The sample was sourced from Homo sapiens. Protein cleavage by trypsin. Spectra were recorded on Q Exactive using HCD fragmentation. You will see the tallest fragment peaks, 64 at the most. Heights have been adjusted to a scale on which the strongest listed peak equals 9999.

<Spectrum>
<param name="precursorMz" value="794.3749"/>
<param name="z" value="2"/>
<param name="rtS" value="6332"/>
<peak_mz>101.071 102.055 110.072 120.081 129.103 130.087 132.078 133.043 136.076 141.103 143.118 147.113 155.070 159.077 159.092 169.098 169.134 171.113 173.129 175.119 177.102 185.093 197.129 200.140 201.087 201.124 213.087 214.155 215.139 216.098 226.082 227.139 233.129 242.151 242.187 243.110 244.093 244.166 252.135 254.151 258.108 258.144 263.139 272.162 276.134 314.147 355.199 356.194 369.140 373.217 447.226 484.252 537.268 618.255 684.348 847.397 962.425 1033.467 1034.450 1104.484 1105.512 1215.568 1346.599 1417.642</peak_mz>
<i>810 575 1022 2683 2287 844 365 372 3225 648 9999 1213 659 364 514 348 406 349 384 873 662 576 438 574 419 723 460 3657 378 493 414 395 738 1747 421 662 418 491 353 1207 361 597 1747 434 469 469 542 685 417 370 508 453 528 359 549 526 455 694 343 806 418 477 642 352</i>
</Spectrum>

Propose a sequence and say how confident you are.
1. [Carbamidomethyl]-LANQAADYFGDAFK (confidence 90%)

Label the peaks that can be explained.
imm(Q) = 101.071, imm(F) = 120.081, y1-18 = 129.103, y1-17 = 130.087, imm(Y) = 136.076, a1 = 143.118, y1 = 147.113, b1 = 171.113, a2 = 214.155, b2 = 242.151, internal NQ = 243.110, internal GDA = 244.093, internal AAD = 258.108, internal ANQ = 314.147, b3 = 356.194, b4 = 484.252, y5 = 537.268, y7 = 847.397, y8 = 962.425, y9 = 1033.467, b9-17 = 1034.450, y12 = 1346.599, y13 = 1417.642

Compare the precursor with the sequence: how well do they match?
Error -0.8 ppm vs. calculated m/z 794.3755.

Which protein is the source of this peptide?
Programmed cell death 6-interacting protein (PDCD6IP, Q8WUM4), residues 216 to 229.

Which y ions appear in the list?
y1, y5, y7, y8, y9, y12 and y13.